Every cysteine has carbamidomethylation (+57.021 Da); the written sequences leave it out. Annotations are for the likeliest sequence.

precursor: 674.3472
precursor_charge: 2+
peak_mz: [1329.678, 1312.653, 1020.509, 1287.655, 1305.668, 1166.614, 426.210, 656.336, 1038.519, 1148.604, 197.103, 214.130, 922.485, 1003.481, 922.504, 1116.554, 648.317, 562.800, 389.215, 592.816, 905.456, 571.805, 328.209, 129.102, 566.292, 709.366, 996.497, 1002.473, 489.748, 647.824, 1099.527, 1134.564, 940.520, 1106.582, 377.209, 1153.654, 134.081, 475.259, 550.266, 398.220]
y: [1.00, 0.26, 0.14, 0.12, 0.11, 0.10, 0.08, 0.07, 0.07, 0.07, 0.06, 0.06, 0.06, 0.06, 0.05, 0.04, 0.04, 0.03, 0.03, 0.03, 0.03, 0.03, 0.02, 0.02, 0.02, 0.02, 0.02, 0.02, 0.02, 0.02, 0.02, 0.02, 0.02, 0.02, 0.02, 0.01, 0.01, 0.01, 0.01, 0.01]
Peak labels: y5 at 709.366, y7 at 922.485, y9 at 1134.564, b2 at 214.130, b4 at 426.210, b7^2+ at 398.220, b9 at 1038.519, b10 at 1166.614, y7-NH3 at 905.456, y9-H2O at 1116.554, b2-NH3 at 197.103, b7-H2O^2+ at 389.215, b9-H2O at 1020.509, b10-H2O at 1148.604
Interpretation: GRPDGRRQDKY (very strong, 99%)
Mods: none | Molecular formula: C55H90N22O18 | Monoisotopic mass: 1346.6803 Da | Precursor error: -0.4 ppm | Share of listed intensity explained: 28% | Bond coverage: 6 of 10 | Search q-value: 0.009 | Source protein: Probable phosphoglycerate kinase (pgk-1, P91427) | Position in protein: 65-75 | Organism: Caenorhabditis elegans

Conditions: This sample is of Caenorhabditis elegans origin. Sample conditions: strain: syp-4::ha(ie29); gfp::cosa-1(meIs8); genotype: HA-tagged SYP-4, GFP-tagged COSA-1; material: meiotic nuclei from germline; time: young adult (48 hours after L1); medium: peptone-enriched nematode growth medium with E. coli OP50; treatment: bait: anti-HA antibody (SYP-4::HA); extract: anti-HA immunoprecipitation, in-gel digestion. The digest was prepared with chymotrypsin.